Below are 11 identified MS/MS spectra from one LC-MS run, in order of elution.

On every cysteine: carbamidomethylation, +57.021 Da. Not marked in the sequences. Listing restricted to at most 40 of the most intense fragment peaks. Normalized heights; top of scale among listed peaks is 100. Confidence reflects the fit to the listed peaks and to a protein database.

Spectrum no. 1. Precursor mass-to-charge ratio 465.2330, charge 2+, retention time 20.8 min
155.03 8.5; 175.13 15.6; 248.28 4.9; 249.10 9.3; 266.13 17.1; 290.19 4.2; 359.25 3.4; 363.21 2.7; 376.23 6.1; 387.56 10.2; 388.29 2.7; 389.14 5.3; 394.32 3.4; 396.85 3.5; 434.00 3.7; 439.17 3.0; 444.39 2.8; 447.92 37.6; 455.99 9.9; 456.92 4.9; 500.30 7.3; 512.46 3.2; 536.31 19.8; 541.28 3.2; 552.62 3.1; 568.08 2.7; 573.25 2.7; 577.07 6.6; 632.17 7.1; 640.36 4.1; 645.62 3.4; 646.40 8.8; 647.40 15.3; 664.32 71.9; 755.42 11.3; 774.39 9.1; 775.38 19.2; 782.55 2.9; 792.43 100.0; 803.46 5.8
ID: HQQFVDR
Confidence in the match: almost certain, 99%
Identified fragments:
y1: 175.13
b2-H2O: 248.28
b2-NH3: 249.10
b2: 266.13
y2: 290.19
b3-H2O: 376.23
y3: 389.14
b3: 394.32
y6²⁺: 396.85
y4: 536.31
b4: 541.28
b5: 640.36
y5-H2O: 646.40
y5-NH3: 647.40
y5: 664.32
b6: 755.42
y6-H2O: 774.39
y6-NH3: 775.38
y6: 792.43

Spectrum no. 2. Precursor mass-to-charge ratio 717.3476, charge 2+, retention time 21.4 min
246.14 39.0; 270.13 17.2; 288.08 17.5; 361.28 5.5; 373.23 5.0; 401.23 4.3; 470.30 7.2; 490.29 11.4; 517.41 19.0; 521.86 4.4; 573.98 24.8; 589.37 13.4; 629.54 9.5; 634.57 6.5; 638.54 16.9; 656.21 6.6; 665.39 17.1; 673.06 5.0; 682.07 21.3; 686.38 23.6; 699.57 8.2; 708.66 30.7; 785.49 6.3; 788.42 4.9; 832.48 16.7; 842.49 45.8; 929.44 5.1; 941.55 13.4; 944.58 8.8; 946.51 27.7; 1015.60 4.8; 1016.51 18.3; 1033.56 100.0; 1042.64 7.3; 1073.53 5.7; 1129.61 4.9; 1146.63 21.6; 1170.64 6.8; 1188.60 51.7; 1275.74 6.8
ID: ASEISNDKVEDAR
Confidence in the match: almost certain, 99%
Identified fragments:
y2: 246.14
b3-H2O: 270.13
b3: 288.08
y3: 361.28
a4: 373.23
b4: 401.23
b5-H2O: 470.30
y4: 490.29
y9²⁺: 517.41
y10²⁺: 573.98
y5: 589.37
y11-H2O²⁺: 629.54
y11²⁺: 638.54
y12-H2O²⁺: 673.06
y12²⁺: 682.07
parent-H2O²⁺: 708.66
y7: 832.48
y8-NH3: 929.44
b9: 944.58
y8: 946.51
y9-H2O: 1015.60
y9-NH3: 1016.51
y9: 1033.56
b10: 1073.53
y10-NH3: 1129.61
y10: 1146.63
b11-H2O: 1170.64
b11: 1188.60
y11: 1275.74

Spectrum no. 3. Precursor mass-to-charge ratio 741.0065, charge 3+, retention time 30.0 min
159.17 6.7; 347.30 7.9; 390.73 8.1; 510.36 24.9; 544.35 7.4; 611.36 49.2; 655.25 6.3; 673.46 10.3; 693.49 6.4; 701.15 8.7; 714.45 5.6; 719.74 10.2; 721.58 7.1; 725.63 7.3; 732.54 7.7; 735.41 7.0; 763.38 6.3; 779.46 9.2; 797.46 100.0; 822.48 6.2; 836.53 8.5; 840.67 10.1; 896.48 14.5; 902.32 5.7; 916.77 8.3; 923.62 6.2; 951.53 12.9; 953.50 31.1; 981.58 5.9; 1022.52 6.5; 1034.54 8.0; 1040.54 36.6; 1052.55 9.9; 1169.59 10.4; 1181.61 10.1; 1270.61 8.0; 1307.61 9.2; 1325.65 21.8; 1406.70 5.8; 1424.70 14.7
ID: TKSNIEYDTESGVWTYGDR
Confidence in the match: almost certain, 99%
Identified fragments:
imm(W): 159.17
y3: 347.30
y4: 510.36
b5: 544.35
y5: 611.36
b6: 673.46
y12²⁺: 693.49
parent-H2O³⁺: 735.41
y6-H2O: 779.46
y6: 797.46
b7: 836.53
y7: 896.48
b8: 951.53
y8: 953.50
y9-H2O: 1022.52
b9-H2O: 1034.54
y9: 1040.54
b9: 1052.55
y10: 1169.59
b10: 1181.61
y11: 1270.61
b12-H2O: 1307.61
b12: 1325.65
b13-H2O: 1406.70
b13: 1424.70

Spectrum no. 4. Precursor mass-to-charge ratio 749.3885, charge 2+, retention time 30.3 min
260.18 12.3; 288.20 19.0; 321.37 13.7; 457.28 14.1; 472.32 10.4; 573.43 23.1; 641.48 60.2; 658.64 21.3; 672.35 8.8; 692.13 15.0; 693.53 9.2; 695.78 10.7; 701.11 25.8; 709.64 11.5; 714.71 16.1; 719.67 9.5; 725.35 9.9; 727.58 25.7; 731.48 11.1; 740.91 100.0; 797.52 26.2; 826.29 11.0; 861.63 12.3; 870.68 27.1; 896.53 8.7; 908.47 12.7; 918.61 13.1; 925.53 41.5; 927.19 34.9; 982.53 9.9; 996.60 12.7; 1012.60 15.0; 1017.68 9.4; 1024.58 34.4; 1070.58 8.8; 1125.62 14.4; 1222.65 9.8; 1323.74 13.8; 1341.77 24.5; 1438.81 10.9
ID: RSELFYEVPTTR
Confidence in the match: almost certain, 99%
Identified fragments:
y4-NH3: 457.28
y5: 573.43
b7-NH3: 908.47
b7: 925.53
a8: 996.60
y8: 1012.60
b8: 1024.58
y9: 1125.62
b10: 1222.65
b11: 1323.74
y11: 1341.77

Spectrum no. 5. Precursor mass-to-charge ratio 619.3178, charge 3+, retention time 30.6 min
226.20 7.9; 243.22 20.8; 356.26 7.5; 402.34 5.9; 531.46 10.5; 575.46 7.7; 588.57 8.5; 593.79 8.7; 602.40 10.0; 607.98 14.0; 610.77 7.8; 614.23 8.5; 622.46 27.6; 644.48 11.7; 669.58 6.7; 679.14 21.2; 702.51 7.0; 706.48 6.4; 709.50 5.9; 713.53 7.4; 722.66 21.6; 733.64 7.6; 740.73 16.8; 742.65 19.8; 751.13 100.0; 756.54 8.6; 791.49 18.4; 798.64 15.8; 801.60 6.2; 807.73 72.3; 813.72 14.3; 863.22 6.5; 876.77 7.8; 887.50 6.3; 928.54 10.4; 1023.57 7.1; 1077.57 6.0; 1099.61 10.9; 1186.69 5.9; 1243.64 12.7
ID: NQIGSLGSGNHFLEVQR
Confidence in the match: almost certain, 99%
Identified fragments:
b2-NH3: 226.20
b2: 243.22
b3: 356.26
y3: 402.34
y4: 531.46
y10²⁺: 593.79
y11²⁺: 622.46
y5: 644.48
y12²⁺: 679.14
y13-H2O²⁺: 713.53
y13²⁺: 722.66
y14²⁺: 751.13
y6: 791.49
y15-H2O²⁺: 798.64
y15²⁺: 807.73
y7 or b10: 928.54
y9: 1099.61
y10: 1186.69
y11: 1243.64

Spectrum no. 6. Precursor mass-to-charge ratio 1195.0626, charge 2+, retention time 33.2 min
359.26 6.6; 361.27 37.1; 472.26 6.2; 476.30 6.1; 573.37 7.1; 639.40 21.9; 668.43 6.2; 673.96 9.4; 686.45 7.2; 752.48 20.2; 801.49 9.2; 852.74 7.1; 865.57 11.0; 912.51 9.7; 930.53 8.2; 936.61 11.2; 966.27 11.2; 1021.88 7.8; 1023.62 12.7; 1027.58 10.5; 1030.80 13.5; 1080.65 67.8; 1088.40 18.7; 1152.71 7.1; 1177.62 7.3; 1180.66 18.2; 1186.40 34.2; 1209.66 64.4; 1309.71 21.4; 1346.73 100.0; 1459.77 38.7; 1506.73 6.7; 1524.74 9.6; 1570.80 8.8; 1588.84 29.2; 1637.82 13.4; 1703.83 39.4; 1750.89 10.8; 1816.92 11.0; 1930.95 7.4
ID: TIDENLDELHEGSAIIYDGER
Confidence in the match: almost certain, 99%
Identified fragments:
y3: 361.27
y4: 476.30
b5: 573.37
y5: 639.40
b6-H2O: 668.43
y12²⁺: 673.96
b6: 686.45
y6: 752.48
b7: 801.49
y15²⁺: 852.74
y7: 865.57
b8-H2O: 912.51
b8: 930.53
y8: 936.61
y17²⁺: 966.27
y9: 1023.62
y18²⁺: 1030.80
y10: 1080.65
y19²⁺: 1088.40
a10: 1152.71
b10: 1180.66
parent-H2O²⁺: 1186.40
y11: 1209.66
b11: 1309.71
y12: 1346.73
y13: 1459.77
b14-H2O: 1506.73
b14: 1524.74
y14-H2O: 1570.80
y14: 1588.84
b15: 1637.82
y15: 1703.83
b16: 1750.89
y16: 1816.92
y17: 1930.95

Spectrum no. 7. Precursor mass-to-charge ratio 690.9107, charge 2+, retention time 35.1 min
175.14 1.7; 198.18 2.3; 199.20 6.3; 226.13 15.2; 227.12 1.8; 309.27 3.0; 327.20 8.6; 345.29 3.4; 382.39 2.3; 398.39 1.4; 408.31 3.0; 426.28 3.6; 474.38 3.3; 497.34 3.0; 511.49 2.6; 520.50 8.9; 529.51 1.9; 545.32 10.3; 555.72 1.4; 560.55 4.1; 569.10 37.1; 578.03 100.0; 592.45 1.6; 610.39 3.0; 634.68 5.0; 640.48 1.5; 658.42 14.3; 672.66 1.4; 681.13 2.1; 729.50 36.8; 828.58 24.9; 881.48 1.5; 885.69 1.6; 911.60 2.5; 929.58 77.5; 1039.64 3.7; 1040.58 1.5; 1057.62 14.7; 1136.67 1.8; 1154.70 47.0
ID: LLPQTVALAEGIR
Confidence in the match: almost certain, 99%
Identified fragments:
y1: 175.14
a2: 199.20
y3-H2O: 327.20
y3: 345.29
y4: 474.38
y10-H2O²⁺: 520.50
y5: 545.32
y11-H2O²⁺: 569.10
y11²⁺: 578.03
y6: 658.42
y7: 729.50
y8: 828.58
y9-H2O: 911.60
y9: 929.58
y10-H2O: 1039.64
y10: 1057.62
y11-H2O: 1136.67
y11: 1154.70

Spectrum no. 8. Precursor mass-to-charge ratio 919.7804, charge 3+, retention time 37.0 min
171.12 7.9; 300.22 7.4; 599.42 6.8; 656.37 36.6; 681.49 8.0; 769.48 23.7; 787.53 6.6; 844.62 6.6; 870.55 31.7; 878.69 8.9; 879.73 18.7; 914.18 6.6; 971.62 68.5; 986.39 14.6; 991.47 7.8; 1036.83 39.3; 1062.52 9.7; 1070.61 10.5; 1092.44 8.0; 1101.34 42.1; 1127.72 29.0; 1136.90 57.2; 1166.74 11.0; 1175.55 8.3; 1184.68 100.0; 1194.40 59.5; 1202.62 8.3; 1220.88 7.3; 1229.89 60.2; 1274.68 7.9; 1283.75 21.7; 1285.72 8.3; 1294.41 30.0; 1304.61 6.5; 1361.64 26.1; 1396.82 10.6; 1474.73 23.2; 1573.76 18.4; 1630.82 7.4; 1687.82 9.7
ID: GLEADAETESRSDLVGGVTTIGNYFR
Confidence in the match: almost certain, 99%
Identified fragments:
b2: 171.12
b3: 300.22
y4: 599.42
y5: 656.37
b13²⁺: 681.49
y6: 769.48
b17²⁺: 844.62
y7: 870.55
parent-H2O³⁺: 914.18
y8: 971.62
y19²⁺: 1036.83
y9: 1070.61
y20²⁺: 1101.34
y10: 1127.72
y21²⁺: 1136.90
y11-H2O: 1166.74
y11: 1184.68
y22²⁺: 1194.40
y23-H2O²⁺: 1220.88
y23²⁺: 1229.89
y12: 1283.75
y24²⁺: 1294.41
b13: 1361.64
y13: 1396.82
b14: 1474.73
b15: 1573.76
b16: 1630.82
b17: 1687.82

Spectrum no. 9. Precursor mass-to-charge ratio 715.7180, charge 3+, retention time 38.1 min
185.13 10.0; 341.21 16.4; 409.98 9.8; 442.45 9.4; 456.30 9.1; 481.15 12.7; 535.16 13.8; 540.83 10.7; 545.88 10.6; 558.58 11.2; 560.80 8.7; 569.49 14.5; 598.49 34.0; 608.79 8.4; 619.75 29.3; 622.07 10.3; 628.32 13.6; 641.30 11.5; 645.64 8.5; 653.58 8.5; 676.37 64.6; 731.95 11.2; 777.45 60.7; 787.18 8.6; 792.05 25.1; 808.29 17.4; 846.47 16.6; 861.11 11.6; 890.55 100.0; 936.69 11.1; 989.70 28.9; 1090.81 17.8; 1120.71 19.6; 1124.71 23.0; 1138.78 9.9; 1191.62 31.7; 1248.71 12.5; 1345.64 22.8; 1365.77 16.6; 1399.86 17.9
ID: LVTAAAALADGTTVLTGDESLR
Confidence in the match: highly likely, 90%
Identified fragments:
b5: 456.30
y10²⁺: 545.88
b7: 598.49
b14²⁺: 628.32
y6: 676.37
y7: 777.45
y8: 890.55
y9: 989.70
y11: 1191.62
y12: 1248.71

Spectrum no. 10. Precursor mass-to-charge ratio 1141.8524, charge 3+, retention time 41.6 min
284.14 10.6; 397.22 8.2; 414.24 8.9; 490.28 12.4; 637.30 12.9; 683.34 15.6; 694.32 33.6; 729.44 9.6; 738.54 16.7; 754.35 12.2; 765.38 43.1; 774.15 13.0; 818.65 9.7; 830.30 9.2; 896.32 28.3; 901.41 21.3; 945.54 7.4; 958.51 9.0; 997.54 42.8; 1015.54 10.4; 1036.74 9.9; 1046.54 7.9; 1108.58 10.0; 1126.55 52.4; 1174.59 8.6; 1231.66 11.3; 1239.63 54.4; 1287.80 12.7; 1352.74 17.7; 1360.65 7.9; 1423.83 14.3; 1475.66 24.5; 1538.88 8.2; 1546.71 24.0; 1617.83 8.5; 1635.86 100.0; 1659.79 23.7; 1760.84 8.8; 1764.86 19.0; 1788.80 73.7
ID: ARADGPDAFGGTDEDALEPDALLETMAGFGNSGR
Confidence in the match: almost certain, 99%
Identified fragments:
b4-NH3: 397.22
b4: 414.24
y5: 490.28
y6: 637.30
b7: 683.34
y7: 694.32
b15²⁺: 738.54
b8: 754.35
y8: 765.38
b16²⁺: 774.15
y16²⁺: 818.65
b17²⁺: 830.30
y9: 896.32
b9: 901.41
b10: 958.51
y10: 997.54
b11: 1015.54
b21²⁺: 1036.74
y11-H2O: 1108.58
y11: 1126.55
b13: 1231.66
y12: 1239.63
y13: 1352.74
b14: 1360.65
y14: 1423.83
b15: 1475.66
y15: 1538.88
b16: 1546.71
y16-H2O: 1617.83
y16: 1635.86
b17: 1659.79
a18: 1760.84
y17: 1764.86
b18: 1788.80

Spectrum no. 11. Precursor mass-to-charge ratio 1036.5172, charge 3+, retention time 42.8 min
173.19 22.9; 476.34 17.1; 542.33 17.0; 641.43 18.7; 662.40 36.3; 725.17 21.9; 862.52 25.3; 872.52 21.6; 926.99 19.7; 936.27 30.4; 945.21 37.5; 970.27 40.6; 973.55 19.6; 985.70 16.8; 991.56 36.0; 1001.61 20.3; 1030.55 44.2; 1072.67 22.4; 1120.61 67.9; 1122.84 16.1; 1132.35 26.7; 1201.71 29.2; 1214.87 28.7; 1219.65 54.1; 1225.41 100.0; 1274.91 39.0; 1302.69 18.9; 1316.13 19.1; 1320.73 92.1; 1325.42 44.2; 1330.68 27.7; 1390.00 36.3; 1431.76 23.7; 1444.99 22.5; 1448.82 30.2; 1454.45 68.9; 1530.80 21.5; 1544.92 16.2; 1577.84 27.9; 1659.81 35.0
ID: TVEETVGEKVEETVEKTVEETVGETVEK
Confidence in the match: almost certain, 99%
Identified fragments:
a2: 173.19
y4: 476.34
b5-H2O: 542.33
b6-H2O: 641.43
y6: 662.40
y13²⁺: 725.17
y8: 862.52
y25³⁺: 926.99
b17-H2O²⁺: 936.27
b17²⁺ or b26³⁺: 945.21
y26³⁺: 970.27
b9: 973.55
b18-H2O²⁺: 985.70
y9: 991.56
parent-H2O³⁺: 1030.55
b10: 1072.67
y10: 1120.61
y20²⁺: 1132.35
b11: 1201.71
b22-H2O²⁺: 1214.87
y11: 1219.65
y22²⁺: 1225.41
y23²⁺: 1274.91
y12-H2O or a12: 1302.69
y12: 1320.73
y24²⁺: 1325.42
b12: 1330.68
y25²⁺: 1390.00
b13: 1431.76
y13: 1448.82
y26²⁺: 1454.45
b14: 1530.80
y14: 1577.84
b15: 1659.81

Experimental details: The sample: run type: fraction series; organism: Candidatus Nanohaloarchaeum antarcticus with Halorubrum lacusprofundi (enrichment co-culture); material: cells (whole cell protein extract); extract: SDS-PAGE gel slice, in-gel trypsin digest; fraction: gel slice 52-95 kDa. Digestion was done with trypsin. Note that the instrument was Orbitrap Fusion Lumos. Expect fragment mass errors of up to 0.5 m/z.